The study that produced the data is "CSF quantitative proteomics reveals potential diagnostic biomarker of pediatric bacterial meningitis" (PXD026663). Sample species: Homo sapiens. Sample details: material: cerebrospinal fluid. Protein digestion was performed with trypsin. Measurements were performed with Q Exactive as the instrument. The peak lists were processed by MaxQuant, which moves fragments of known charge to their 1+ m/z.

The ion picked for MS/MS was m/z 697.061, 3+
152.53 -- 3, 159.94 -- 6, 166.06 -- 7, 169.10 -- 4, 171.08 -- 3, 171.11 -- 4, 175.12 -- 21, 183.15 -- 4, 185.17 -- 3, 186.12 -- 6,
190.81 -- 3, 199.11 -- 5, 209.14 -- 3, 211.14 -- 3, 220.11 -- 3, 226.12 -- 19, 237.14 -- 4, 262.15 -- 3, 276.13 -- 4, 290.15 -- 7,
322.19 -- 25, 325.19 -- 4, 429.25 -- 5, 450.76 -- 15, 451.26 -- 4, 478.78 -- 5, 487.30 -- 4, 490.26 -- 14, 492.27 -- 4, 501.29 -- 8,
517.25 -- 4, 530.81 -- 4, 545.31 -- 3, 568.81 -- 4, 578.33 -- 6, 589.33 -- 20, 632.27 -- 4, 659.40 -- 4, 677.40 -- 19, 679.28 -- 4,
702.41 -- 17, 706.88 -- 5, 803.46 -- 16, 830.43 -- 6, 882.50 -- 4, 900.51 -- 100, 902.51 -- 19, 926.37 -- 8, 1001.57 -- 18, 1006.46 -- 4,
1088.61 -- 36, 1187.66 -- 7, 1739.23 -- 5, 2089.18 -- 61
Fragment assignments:
y8	900.51
b9	1088.61
y1	175.12
y5	589.33
b7	902.51
int. PQ	226.12
b5	677.40
b8	1001.57
y6	702.41
y7	803.46
y8++	450.76
y4	490.26
b8++	501.29
y11	1187.66
b4	578.33
int. TP	199.11
y13++	706.88
int. VPQ	325.19
y9-H2O++	492.27
y8-H2O	882.50
int. TP-CO	171.11
y2	262.15
Putative IDs:
  [+57.0215]-YTKKVPQVSTPTLVEVSR | 60%
  YTK[+57.0215]KVPQVSTPTLVEVSR | 5%
  YTKK[+57.0215]VPQVSTPTLVEVSR | 5%
  anything else | 30%
Measured neutral mass: 2088.161 Da